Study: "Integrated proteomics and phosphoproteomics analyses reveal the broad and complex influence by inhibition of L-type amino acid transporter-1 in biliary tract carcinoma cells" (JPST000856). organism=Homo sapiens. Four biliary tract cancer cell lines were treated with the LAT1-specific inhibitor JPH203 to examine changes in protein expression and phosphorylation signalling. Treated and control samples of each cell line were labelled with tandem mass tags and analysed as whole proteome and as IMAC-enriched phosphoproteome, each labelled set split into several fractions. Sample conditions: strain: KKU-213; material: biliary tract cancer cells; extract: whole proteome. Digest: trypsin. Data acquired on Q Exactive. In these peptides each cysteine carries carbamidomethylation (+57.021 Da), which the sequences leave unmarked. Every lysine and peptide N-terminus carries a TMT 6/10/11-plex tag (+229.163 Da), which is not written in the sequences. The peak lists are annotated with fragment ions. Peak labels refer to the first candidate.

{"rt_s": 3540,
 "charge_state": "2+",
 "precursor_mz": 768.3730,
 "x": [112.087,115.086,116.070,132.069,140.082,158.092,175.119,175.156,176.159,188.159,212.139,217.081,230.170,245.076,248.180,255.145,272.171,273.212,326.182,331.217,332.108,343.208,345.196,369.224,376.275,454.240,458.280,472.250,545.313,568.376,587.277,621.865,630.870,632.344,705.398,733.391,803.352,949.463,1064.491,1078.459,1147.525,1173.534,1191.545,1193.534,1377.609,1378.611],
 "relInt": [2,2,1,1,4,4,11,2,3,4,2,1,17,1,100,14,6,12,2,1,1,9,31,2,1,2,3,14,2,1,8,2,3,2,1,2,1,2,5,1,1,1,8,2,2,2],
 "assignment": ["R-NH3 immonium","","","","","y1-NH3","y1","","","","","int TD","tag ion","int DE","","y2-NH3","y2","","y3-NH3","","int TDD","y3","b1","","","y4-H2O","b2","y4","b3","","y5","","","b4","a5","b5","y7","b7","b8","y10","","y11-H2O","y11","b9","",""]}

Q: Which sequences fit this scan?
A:
1. N[Deamidated]LSSTTDDEAPR [near certain, 99%]

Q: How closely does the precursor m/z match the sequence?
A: The calculated m/z equals 768.3730; accordingly, the error equals 0.0 ppm.

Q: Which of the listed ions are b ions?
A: b1, b2, b3, b4, b5, b7, b8 and b9.

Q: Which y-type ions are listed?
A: y1, y2, y3, y4, y5, y7, y10 and y11.

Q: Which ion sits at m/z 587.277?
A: m/z: 587.277 | Ion: y5 | Description: the last 5 residues (DEAPR), charge 1+